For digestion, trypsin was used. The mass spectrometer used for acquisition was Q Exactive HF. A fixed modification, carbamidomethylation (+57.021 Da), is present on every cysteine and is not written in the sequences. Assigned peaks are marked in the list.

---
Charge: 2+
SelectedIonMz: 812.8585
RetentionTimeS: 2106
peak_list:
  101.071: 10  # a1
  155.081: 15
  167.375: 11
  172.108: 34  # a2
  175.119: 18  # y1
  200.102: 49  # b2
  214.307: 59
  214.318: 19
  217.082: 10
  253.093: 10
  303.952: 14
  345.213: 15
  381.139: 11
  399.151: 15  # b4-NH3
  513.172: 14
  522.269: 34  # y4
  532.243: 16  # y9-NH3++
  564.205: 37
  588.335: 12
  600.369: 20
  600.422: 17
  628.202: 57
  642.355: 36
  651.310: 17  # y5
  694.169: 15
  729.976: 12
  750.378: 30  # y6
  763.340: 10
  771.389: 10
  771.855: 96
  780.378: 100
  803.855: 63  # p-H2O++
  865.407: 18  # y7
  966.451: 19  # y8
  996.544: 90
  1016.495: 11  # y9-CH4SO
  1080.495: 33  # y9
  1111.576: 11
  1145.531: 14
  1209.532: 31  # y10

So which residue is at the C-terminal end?
Arginine (R).

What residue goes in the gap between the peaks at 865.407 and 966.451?
The two peaks differ by 101.044; this matches threonine (T), residue mass 101.048.

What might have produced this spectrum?
QASEENTDVETVM[Oxidation]R [99%]

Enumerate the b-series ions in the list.
b2.

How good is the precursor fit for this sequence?
Calculated m/z 812.8596 implies an error of -1.3 ppm.

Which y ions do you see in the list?
y1, y4, y5, y6, y7, y8, y9 and y10.

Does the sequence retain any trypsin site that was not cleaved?
No.